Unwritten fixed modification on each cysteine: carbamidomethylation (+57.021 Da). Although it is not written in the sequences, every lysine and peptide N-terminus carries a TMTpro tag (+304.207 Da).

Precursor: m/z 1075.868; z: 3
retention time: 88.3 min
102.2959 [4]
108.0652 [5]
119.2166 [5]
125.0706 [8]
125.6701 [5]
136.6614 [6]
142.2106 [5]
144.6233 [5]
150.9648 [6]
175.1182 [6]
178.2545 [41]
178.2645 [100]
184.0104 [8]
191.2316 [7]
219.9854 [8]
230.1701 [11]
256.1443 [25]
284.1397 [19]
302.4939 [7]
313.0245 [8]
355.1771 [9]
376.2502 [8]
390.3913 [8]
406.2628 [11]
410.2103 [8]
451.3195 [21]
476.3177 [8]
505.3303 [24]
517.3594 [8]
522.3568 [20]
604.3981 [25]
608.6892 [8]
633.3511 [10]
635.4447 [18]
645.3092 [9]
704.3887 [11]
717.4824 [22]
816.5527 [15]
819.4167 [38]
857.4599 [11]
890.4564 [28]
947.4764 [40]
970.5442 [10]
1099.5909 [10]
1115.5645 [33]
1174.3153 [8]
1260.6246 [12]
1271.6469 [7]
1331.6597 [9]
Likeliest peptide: AQEADAGPAPWASGPNAACELVLTTMHR (0.90)
Modifications: only the fixed ones | Bond coverage: 12 of 27 | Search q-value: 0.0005 | Organism: Mus musculus | Measured neutral mass: 3224.582 Da | Order taken from the database: Q2-E3, P8-A9, P10-C19, V22-L23, T24-H27
Marked peaks: y1 175.1182 | y5 645.3092 | y7 857.4599 | y8 970.5442 | y9 1099.5909 | b1 376.2502 | b3 633.3511 | b4 704.3887 | b5 819.4167 | b6 890.4564 | b7 947.4764 | b9 1115.5645 | a2 476.3177 | int APW 355.1771

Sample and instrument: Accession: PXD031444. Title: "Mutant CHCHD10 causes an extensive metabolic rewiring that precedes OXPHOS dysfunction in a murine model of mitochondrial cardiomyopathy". Species of origin: Mus musculus. Heart tissue was minced, homogenized and lysed in 9 M urea, 50 mM Tris pH 8 with phosphatase and protease inhibitors. LC-MS/MS was run on an Orbitrap Fusion Lumos. Recorded for this sample: material: heart. The sample was digested using trypsin. Data were collected with HCD fragmentation on Orbitrap Fusion Lumos.